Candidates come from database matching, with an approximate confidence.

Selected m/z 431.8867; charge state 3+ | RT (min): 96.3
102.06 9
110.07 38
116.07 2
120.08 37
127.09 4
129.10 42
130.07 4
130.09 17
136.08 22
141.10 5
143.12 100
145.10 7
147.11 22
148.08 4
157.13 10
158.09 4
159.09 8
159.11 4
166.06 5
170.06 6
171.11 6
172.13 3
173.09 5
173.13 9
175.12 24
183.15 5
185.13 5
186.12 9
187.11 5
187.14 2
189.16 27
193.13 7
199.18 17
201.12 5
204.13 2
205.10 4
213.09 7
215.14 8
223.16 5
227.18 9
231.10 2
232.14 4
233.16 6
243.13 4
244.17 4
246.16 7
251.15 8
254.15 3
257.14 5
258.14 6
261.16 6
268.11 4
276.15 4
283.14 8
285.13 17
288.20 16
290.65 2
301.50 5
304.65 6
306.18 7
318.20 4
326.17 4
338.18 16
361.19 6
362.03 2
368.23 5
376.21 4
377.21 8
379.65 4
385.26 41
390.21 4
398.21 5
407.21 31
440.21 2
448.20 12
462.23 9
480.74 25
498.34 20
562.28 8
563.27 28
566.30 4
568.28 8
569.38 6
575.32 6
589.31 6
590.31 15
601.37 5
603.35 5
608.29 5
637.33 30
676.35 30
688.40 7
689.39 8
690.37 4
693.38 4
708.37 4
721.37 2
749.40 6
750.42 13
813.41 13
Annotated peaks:
mz,ion
102.06,Imm-E
110.07,Imm-H
120.08,Imm-F
129.10,y1-H2O
130.09,y1-NH3
136.08,Imm-Y
143.12,a2
147.11,y1
171.11,b2
258.14,y2-H2O
276.15,y2
306.18,a3
377.21,y3
407.21,y7^2
448.20,internal YFH
480.74,y8^2
562.28,y9^2
563.27,y5
676.35,y6
813.41,y7
Ranking:
#1 GLYFHIGETEK | confident
Calculated mass: 1292.6401 Da; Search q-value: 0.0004; Neutral mass: 1292.638 Da

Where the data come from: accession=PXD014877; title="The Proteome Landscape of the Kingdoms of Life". Recorded for this sample: organism: Gallus gallus; fraction: high-pH fraction 7. Digestion was done with trypsin. The measurements used Q Exactive as the mass spectrometer and HCD for fragmentation.